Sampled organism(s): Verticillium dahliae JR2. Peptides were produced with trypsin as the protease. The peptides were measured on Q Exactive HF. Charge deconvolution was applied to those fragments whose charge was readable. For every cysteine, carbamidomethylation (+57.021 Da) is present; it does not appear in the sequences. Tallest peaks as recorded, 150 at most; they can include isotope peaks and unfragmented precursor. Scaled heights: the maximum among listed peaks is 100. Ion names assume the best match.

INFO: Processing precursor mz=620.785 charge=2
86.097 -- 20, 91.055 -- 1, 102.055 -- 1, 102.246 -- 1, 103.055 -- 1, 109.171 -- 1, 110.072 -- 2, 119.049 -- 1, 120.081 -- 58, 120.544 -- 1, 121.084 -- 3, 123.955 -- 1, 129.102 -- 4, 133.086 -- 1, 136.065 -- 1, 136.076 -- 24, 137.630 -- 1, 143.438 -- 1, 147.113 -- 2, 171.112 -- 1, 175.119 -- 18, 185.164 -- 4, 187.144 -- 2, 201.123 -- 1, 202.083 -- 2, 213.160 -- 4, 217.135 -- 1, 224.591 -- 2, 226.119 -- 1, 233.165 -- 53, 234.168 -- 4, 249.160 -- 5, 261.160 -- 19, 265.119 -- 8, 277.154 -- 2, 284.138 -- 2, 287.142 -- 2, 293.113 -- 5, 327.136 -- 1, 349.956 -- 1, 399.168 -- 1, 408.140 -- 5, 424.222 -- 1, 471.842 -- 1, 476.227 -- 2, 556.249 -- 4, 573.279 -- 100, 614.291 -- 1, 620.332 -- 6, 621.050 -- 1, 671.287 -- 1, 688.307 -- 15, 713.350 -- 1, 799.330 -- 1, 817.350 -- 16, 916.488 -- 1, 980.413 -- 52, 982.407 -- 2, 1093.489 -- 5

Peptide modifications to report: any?
Modifications to report: none.

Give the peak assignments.
175.119 -> y1; 476.227 -> y3; 573.279 -> y4; 287.142 -> y4(2+); 688.307 -> y5; 817.350 -> y6; 980.413 -> y7; 1093.489 -> y8; 261.160 -> b2; 424.222 -> b3; 556.249 -> y4-NH3; 233.165 -> a2; 249.160 -> int(LY-CO); 265.119 -> int(YE-CO); 277.154 -> int(LY); 284.138 -> int(PW); 293.113 -> int(YE); 399.168 -> int(DPW); 408.140 -> int(YED); 86.097 -> imm. L/I; 102.055 -> imm. E; 120.081 -> imm. F; 136.076 -> imm. Y; 121.084 -> imm. F iso1; 234.168 -> a2 iso1

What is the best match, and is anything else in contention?
FLYEDPWDR (0.99)